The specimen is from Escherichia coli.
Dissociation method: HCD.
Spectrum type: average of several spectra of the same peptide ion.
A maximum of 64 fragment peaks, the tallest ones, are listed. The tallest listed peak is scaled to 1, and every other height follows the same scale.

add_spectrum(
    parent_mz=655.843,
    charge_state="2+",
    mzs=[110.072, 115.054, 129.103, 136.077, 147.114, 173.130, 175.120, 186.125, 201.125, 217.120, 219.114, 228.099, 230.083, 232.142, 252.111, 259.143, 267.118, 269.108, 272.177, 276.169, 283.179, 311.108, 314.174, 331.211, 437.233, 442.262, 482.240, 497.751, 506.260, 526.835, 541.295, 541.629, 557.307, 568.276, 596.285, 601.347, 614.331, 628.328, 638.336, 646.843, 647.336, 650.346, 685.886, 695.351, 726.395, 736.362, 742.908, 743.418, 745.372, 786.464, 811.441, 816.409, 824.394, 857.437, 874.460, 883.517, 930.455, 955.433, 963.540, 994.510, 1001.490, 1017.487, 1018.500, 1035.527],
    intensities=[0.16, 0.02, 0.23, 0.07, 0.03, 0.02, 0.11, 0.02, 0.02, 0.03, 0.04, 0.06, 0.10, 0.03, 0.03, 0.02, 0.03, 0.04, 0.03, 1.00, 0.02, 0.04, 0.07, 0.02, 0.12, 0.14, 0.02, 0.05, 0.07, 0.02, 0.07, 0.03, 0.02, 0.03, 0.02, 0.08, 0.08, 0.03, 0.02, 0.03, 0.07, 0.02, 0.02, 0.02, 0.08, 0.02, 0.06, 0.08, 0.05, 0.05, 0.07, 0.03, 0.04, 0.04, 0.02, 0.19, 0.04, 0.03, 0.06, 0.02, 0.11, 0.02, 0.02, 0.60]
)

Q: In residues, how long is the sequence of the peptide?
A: Its length is 10 residues.

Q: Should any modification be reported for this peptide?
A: None to report.

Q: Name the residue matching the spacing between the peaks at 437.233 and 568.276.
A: Delta = 131.043; match: methionine (M) (residue mass 131.040).

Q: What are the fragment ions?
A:
y1 +R: 175.120
y2 +T: 276.169
y6: 743.418
y7 +M: 874.460
y8(2+) +H: 506.260
b3 +WLH: 437.233
b4 +M: 568.276
b8: 1035.527
y2-NH3: 259.143
y6-NH3: 726.395
y7-NH3: 857.437
y8-NH3(2+): 497.751
b8-NH3: 1018.500
a2: 272.177
precursor-H2O(2+): 646.843
precursor-NH3(2+): 647.336
int(HM): 269.108
immonium H: 110.072

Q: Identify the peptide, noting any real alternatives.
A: WLHMPVRDTR
Est. probability: 0.98
Could also be: none close

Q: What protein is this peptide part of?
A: DNA mismatch repair protein MutS (mutS, P23909), residues 310 to 319.

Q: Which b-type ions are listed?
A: b3, b4 and b8.